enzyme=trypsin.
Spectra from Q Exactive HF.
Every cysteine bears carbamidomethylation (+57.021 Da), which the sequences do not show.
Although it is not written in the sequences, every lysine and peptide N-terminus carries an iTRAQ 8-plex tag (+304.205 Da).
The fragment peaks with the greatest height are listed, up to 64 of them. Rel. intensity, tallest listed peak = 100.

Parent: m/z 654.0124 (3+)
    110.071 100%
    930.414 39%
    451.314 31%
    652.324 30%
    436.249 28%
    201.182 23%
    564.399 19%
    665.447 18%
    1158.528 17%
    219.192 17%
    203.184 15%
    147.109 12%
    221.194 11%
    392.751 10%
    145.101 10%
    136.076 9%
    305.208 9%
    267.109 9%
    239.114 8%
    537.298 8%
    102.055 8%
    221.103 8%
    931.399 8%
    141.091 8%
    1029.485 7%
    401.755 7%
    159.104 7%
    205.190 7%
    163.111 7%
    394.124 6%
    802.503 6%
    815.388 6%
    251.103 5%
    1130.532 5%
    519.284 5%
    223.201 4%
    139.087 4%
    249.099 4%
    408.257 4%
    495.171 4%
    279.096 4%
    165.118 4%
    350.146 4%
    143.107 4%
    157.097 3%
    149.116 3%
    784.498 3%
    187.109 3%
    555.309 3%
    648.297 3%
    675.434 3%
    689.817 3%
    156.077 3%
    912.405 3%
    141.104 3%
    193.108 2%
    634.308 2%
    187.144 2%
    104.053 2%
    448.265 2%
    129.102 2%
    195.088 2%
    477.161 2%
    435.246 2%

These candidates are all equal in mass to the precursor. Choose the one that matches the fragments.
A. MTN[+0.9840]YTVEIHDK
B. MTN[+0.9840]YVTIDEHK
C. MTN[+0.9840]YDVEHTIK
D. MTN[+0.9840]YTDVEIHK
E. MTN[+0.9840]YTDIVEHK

C
Matched b and y ions by option: 5 for A, 5 for B, 13 for C, 6 for D and 5 for E.

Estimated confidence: very high
Peak labels: 451.314 [y1]; 564.399 [y2]; 665.447 [y3]; 802.503 [y4]; 401.755 [y4^2]; 436.249 [b1]; 537.298 [b2]; 652.324 [b3]; 815.388 [b4]; 930.414 [b5]; 1029.485 [b6]; 1158.528 [b7]; 648.297 [b8^2]; 784.498 [y4-18]; 392.751 [y4-18^2]; 519.284 [b2-18]; 634.308 [b3-18]; 912.405 [b5-18]; 689.817 [b9-18^2]; 408.257 [a1]; 1130.532 [a7]; 221.103 [internal-HT-18]; 239.114 [internal-HT]; 249.099 [internal-EH-18]; 251.103 [internal-N[+0.9840]Y-28]; 267.109 [internal-EH]; 279.096 [internal-N[+0.9840]Y]; 394.124 [internal-N[+0.9840]YD]; 495.171 [internal-TN[+0.9840]YD]; 102.055 [imm. E]; 104.053 [imm. M]; 110.071 [imm. H]; 136.076 [imm. Y]